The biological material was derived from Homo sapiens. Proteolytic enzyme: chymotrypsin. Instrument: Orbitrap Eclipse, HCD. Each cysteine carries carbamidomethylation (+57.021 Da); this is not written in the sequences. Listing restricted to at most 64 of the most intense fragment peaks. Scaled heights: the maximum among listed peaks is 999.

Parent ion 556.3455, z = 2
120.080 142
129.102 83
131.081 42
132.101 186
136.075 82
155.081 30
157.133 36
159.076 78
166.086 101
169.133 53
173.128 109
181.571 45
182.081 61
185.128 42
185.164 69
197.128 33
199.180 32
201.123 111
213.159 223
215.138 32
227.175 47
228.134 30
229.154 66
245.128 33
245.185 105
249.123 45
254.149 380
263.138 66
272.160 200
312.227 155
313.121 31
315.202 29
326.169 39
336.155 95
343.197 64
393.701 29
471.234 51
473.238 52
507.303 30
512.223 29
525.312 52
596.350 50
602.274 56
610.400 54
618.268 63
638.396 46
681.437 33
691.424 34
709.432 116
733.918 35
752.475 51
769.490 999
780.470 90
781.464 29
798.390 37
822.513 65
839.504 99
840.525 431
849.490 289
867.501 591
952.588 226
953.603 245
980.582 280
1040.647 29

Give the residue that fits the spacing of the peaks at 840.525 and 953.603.
The gap equals 113.078 and corresponds to leucine or isoleucine (L/I), which has a residue mass of 113.084.

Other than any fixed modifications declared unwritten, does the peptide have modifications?
Negative.

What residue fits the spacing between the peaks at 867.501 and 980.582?
The match is leucine or isoleucine (L/I): gap 113.081, residue mass 113.084.

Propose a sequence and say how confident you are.
ASLAPRLASIL (firm)

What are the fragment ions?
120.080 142 none
129.102 83 none
131.081 42 a2
132.101 186 y1
136.075 82 none
155.081 30 none
157.133 36 LA-CO internal
159.076 78 b2
166.086 101 none
169.133 53 none
173.128 109 SL-CO internal
181.571 45 none
182.081 61 none
185.128 42 LA internal
185.164 69 none
197.128 33 none
199.180 32 none
201.123 111 SL internal
213.159 223 none
215.138 32 none
227.175 47 y2-H2O
228.134 30 none
229.154 66 none
245.128 33 none
245.185 105 y2
249.123 45 none
254.149 380 b3-H2O
263.138 66 none
272.160 200 b3
312.227 155 none
313.121 31 none
315.202 29 a4
326.169 39 none
336.155 95 none
343.197 64 b4
393.701 29 none
471.234 51 none
473.238 52 none
507.303 30 none
512.223 29 none
525.312 52 PRLAS internal
596.350 50 b6
602.274 56 none
610.400 54 none
618.268 63 none
638.396 46 PRLASI internal
681.437 33 a7
691.424 34 b7-H2O
709.432 116 b7
733.918 35 none
752.475 51 a8
769.490 999 y7
780.470 90 b8
781.464 29 none
798.390 37 none
822.513 65 y8-H2O
839.504 99 a9
840.525 431 y8
849.490 289 b9-H2O
867.501 591 b9
952.588 226 a10
953.603 245 y9
980.582 280 b10
1040.647 29 y10

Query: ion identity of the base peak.
The annotation at m/z 769.490 is y7, which stands for the last 7 residues (PRLASIL), charge 1+.

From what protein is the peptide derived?
Bifunctional coenzyme A synthase (COASY, Q13057), residues 16 to 26.

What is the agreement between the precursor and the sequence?
m/z calculated: 556.3453. Resulting error: +0.3 ppm.

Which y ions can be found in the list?
y1, y2, y7, y8, y9 and y10.